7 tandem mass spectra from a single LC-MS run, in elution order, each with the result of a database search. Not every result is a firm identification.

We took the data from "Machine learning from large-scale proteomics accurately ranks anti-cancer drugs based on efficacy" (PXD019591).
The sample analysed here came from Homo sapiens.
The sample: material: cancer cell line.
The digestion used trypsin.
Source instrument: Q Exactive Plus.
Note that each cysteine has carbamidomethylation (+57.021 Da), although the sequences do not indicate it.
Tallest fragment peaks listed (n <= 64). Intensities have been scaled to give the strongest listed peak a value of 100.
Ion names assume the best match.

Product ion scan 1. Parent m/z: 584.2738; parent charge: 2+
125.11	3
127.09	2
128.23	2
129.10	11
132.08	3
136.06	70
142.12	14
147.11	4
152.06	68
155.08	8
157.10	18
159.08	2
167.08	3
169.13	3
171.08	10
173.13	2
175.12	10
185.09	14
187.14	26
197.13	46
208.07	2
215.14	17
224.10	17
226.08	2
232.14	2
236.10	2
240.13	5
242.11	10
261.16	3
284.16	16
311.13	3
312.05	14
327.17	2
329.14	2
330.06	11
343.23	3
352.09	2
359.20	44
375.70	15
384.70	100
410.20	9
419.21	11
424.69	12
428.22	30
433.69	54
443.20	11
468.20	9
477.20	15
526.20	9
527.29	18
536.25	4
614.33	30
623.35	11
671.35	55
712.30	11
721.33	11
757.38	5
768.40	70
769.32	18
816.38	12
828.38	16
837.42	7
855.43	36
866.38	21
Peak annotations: 384.70 [y8-H3PO4++], 768.40 [y8-H3PO4], 671.35 [y7-H3PO4], 433.69 [y8++], 197.13 [b2-H2O], 359.20 [y3], 855.43 [y9-H3PO4], 614.33 [y6-H3PO4], 428.22 [y4-H3PO4], 187.14 [a2], 866.38 [y8], 157.10 [int SP-CO], 769.32 [y7], 527.29 [y5-H3PO4], 215.14 [b2], 224.10 [int SPG-H2O], 284.16 [b3-H2O], 477.20 [y9++], 185.09 [int SP], 424.69 [y8-H2O++], 712.30 [y6], 242.11 [int SPG], 175.12 [y1], 468.20 [y9-H2O++], 526.20 [y4], 155.08 [int PG], 167.08 [int SP-H2O], 329.14 [int SPGS], 352.09 [int S(+79.97)PS], 127.09 [int PG-CO]
Likeliest peptide: LTSPGSVS(+79.97)PSR (prob. 0.99)
Modified residues: phosphorylation on S8 | Elemental formula: C45H79N14O20P | Theoretical neutral mass: 1166.5333 Da | From protein: Dematin (DMTN, Q08495) | Protein positions: 9-19

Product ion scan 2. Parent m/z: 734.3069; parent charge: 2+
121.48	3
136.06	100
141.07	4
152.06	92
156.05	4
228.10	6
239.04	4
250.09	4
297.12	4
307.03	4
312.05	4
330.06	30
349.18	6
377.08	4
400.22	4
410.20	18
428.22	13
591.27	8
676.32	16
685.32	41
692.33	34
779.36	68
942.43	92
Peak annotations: 942.43 [y9], 779.36 [y8], 685.32 [prec-H3PO4++], 692.33 [y7], 428.22 [b5-H3PO4], 591.27 [b6-H3PO4], 228.10 [b3-H3PO4], 349.18 [y3], 239.04 [b2], 141.07 [b2-H3PO4]
Likeliest peptide: S(+79.97)ASSLYSGSAQSSR (prob. 0.75); SAS(+79.97)SLYSGSAQSSR (prob. 0.10)
Too few site-determining ions to place the modification firmly.
From protein: BAR/IMD domain-containing adapter protein 2-like 2 (BAIAP2L2, Q6UXY1) | Protein positions: 299-312

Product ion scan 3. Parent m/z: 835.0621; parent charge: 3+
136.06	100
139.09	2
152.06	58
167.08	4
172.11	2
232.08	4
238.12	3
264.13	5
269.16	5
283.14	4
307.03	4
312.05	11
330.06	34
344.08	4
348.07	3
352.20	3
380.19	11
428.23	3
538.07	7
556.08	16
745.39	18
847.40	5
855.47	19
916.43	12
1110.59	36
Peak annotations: 1110.59 [y11], 855.47 [y8], 745.39 [y15++], 916.43 [b9-H3PO4], 380.19 [int GQPP], 283.14 [int GQP], 167.08 [b2-H3PO4], 428.23 [y8++], 172.11 [y3++]
Likeliest peptide: S(+79.97)PPTQHTGQPPGQPSAPSQLSAPR (prob. 0.90)
Modified residues: phosphorylation on S1 | Elemental formula: C103H164N33O38P | Theoretical neutral mass: 2502.1653 Da | From protein: Rho GTPase-activating protein 17 (ARHGAP17, Q68EM7) | Protein positions: 676-699

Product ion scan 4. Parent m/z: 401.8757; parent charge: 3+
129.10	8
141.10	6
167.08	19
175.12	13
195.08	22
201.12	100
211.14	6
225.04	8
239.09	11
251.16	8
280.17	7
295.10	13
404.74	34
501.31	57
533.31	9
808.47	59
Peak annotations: no assignments
Likeliest peptide: no reliable match

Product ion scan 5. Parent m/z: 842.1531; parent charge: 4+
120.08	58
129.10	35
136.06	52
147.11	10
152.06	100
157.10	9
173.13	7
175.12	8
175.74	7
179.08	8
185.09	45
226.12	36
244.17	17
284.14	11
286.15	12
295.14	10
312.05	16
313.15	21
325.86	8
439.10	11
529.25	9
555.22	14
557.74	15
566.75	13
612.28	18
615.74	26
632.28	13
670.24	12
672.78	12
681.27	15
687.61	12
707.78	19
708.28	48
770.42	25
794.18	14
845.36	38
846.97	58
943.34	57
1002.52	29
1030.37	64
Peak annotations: 1030.37 [y10], 120.08 [imm. F], 846.97 [b16++], 943.34 [y9], 845.36 [y9-H3PO4], 129.10 [y1-H2O], 313.15 [int PQS], 612.28 [int PWEGAA], 244.17 [y2], 681.27 [y13++], 555.22 [y5], 632.28 [y13-H3PO4++], 670.24 [y6], 147.11 [y1], 295.14 [int PQS-H2O], 157.10 [y3-H3PO4++]
Likeliest peptide: IKKPSLVSDLPWEGAAPQSPSFSGSEDSGS(+79.97)PK (prob. 0.80); IKKPSLVSDLPWEGAAPQSPSFSGSEDS(+79.97)GSPK (prob. 0.10)
Too few site-determining ions to place the modification firmly.
From protein: Beta-2-syntrophin (SNTB2, Q13425) | Protein positions: 204-235

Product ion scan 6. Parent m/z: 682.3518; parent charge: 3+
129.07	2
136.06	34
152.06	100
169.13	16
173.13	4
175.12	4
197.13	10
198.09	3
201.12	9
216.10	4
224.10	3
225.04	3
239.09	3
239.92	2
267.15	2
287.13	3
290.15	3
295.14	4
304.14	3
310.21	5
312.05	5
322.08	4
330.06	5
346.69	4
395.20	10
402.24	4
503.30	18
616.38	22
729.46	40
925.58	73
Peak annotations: 925.58 [y8], 729.46 [y6], 616.38 [y5], 503.30 [y4], 169.13 [int PV-CO], 197.13 [int PV], 201.12 [int LS], 310.21 [int PVL], 402.24 [y3], 322.08 [int PGS(+79.97)], 175.12 [y1], 216.10 [b2], 173.13 [int LS-CO], 198.09 [b2-H2O], 287.13 [b3]
Likeliest peptide: QSAPGS(+79.97)PLSSQPVLITVQR (prob. 0.80); QSAPGSPLS(+79.97)SQPVLITVQR (prob. 0.05)
Too few site-determining ions to place the modification firmly.
From protein: Forkhead box protein K2 (FOXK2, Q01167) | Protein positions: 423-441

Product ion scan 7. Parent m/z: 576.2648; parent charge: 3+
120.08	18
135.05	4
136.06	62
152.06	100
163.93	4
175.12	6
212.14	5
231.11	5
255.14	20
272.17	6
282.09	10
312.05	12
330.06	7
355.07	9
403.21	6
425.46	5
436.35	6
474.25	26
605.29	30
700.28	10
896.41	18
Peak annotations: 605.29 [y5], 474.25 [y4], 255.14 [y2-NH3], 896.41 [y8], 120.08 [imm. F], 700.28 [b7-H2O], 272.17 [y2], 175.12 [y1], 403.21 [y3]
Likeliest peptide: HS(+79.97)VIGGSLGSFMAMPR (prob. 0.65); HSVIGGS(+79.97)LGSFMAMPR (prob. 0.20)
Too few site-determining ions to place the modification firmly.
From protein: Cyclin-dependent kinase 17 (CDK17, Q00537) | Protein positions: 74-89